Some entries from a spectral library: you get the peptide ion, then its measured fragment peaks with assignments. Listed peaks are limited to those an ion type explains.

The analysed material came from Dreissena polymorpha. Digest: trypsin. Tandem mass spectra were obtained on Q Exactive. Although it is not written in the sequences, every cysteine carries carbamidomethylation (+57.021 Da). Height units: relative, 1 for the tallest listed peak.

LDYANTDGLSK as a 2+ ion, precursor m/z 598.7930
84.081 (0.300)(imm(K-NH3)) 86.097 (1.000)(imm(L/I)) 129.102 (0.503)(y1-H2O) 130.086 (0.106)(y1-NH3) 136.076 (0.574)(imm(Y))
147.113 (0.145)(y1) 201.123 (0.177)(a2) 229.119 (0.112)(b2) 234.145 (0.068)(y2) 240.133 (0.055)(internal GLS-H2O)
258.145 (0.077)(internal GLS) 404.253 (0.089)(y4) 519.276 (0.044)(y5) 620.318 (0.065)(y6) 717.334 (0.043)(y7-NH3)
734.367 (0.130)(y7) 805.409 (0.136)(y8) 968.473 (0.086)(y9) 1083.490 (0.054)(y10)
Est. probability: 0.99

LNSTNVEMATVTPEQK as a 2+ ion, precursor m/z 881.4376
129.102 (0.419)(y1-H2O) 147.113 (0.103)(y1) 183.113 (0.084)(internal TV-H2O) 201.122 (0.077)(internal TV) 228.133 (0.281)(b2)
258.145 (0.238)(y2-NH3) 275.172 (0.232)(y2) 315.166 (0.076)(b3) 355.162 (0.101)(internal PEQ) 386.204 (0.081)(y3-H2O)
484.246 (0.078)(y4-NH3) 501.267 (1.000)(y4) 513.237 (0.076)(b5-NH3) 602.313 (0.485)(y5) 612.299 (0.072)(b6-NH3)
701.394 (0.078)(y6) 802.434 (0.123)(y7) 873.469 (0.255)(y8) 1004.508 (0.123)(y9) 1133.539 (0.343)(y10)
Est. probability: 0.99

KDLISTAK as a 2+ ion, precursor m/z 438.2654
74.060 (0.030)(imm(T)) 84.081 (0.917)(imm(K-NH3)) 86.097 (0.274)(imm(L/I)) 101.108 (0.048)(a1) 129.102 (1.000)(y1-H2O)
130.086 (0.212)(y1-NH3) 147.113 (0.237)(y1) 200.139 (0.028)(y2-H2O) 201.123 (0.116)(y2-NH3) 216.134 (0.087)(a2)
218.150 (0.088)(y2) 226.118 (0.058)(b2-H2O) 227.102 (0.055)(b2-NH3) 244.128 (0.023)(b2) 406.232 (0.092)(y4)
429.236 (0.028)(internal DLIS) 429.753 (0.047)(precursor-NH3 2+) 519.312 (0.072)(y5) 632.396 (0.082)(y6) 641.357 (0.095)(b6-NH3)
747.416 (0.103)(y7)
Est. probability: 0.99

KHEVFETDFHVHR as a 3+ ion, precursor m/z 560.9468
120.081 (0.592)(imm(F)) 175.119 (1.000)(y1) 274.656 (0.417)(y4 2+) 312.178 (0.596)(y2) 348.194 (0.186)(y5 2+)
366.177 (0.193)(internal HEV) 411.246 (0.540)(y3) 548.305 (0.405)(y4) 594.289 (0.201)(y9 2+) 695.373 (0.337)(y5)
911.449 (0.321)(y7)
Est. probability: 0.99

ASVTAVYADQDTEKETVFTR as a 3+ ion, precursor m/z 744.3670
159.076 (0.276)(b2) 175.119 (0.928)(y1) 240.135 (0.418)(b3-H2O) 341.181 (0.406)(b4-H2O) 412.219 (0.276)(b5-H2O)
423.234 (0.251)(y3) 623.350 (0.292)(y5) 668.826 (0.252)(y11-NH3 2+) 734.845 (0.352)(y12 2+) 735.356 (0.325)(y6-NH3)
752.397 (0.376)(y6) 770.373 (0.730)(y13 2+) 851.897 (1.000)(y14 2+) 880.485 (0.269)(y7) 901.436 (0.531)(y15 2+)
936.952 (0.220)(y16 2+) 969.462 (0.298)(b18-H2O 2+) 1009.537 (0.328)(y8) 1110.574 (0.462)(y9) 1225.611 (0.359)(y10)
1468.702 (0.266)(y12) 1539.714 (0.233)(y13)
Est. probability: 0.99

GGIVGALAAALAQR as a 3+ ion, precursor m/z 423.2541
101.071 (0.036)(imm(Q)) 115.051 (0.069)(b2) 115.087 (0.123)(internal AA-CO) 129.066 (0.031)(internal GA) 143.082 (0.102)(internal AA)
157.097 (0.171)(internal VG) 157.134 (0.336)(internal AL-CO) 158.093 (0.039)(y1-NH3) 175.119 (0.449)(y1) 185.128 (0.238)(internal AL)
200.103 (0.121)(internal AQ) 200.139 (0.131)(a3) 214.119 (0.076)(internal AAA) 228.134 (0.668)(b3) 242.150 (0.239)(internal GAL)
244.153 (0.042)(y4 2+) 256.164 (0.141)(internal ALA) 286.151 (0.157)(y2-NH3) 299.209 (0.087)(a4) 303.176 (0.227)(y2)
313.187 (0.150)(internal LAQ) 327.202 (0.112)(b4) 341.218 (0.029)(internal IVGA) 357.187 (0.129)(y3-NH3) 374.215 (1.000)(y3)
384.223 (0.088)(b5) 427.269 (0.140)(a6) 455.258 (0.155)(b6) 470.272 (0.039)(y4-NH3) 487.298 (0.787)(y4)
558.336 (0.795)(y5) 568.346 (0.096)(b7) 629.372 (0.754)(y6) 639.383 (0.043)(b8) 700.410 (0.688)(y7)
813.493 (0.110)(y8) 941.554 (0.100)(y10)
Est. probability: 0.99